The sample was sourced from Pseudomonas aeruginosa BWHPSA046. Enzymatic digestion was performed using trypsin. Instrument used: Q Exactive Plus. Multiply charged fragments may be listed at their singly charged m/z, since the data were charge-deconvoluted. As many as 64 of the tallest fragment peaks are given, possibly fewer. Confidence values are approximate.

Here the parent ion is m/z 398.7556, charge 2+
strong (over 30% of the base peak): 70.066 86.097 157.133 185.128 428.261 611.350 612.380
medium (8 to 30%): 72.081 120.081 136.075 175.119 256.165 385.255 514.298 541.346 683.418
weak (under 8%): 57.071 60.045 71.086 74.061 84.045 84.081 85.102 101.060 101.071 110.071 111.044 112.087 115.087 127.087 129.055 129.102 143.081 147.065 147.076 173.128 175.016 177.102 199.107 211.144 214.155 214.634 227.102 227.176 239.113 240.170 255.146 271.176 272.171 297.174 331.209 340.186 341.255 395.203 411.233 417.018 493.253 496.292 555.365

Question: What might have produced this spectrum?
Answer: LAALPGVR
Chance of being right: 0.99

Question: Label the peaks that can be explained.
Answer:
| m/z | ion |
|---|---|
| 70.066 | imm P |
| 72.081 | imm V |
| 86.097 | imm L/I |
| 112.087 | imm R-NH3 |
| 115.087 | AA-CO internal |
| 143.081 | AA internal |
| 157.133 | a2 |
| 175.119 | y1 |
| 185.128 | b2 |
| 211.144 | LP internal |
| 214.634 | y4++ |
| 256.165 | b3 |
| 271.176 | y5++ |
| 331.209 | y3 |
| 411.233 | y4-NH3 |
| 428.261 | y4 |
| 541.346 | y5 |
| 612.380 | y6 |
| 683.418 | y7 |

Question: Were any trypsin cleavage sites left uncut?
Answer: It has none.

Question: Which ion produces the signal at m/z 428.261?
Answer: m/z 428.261, ion y4, the last 4 residues (PGVR), charge 1+.

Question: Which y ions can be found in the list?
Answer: y1, y3, y4, y5, y6 and y7.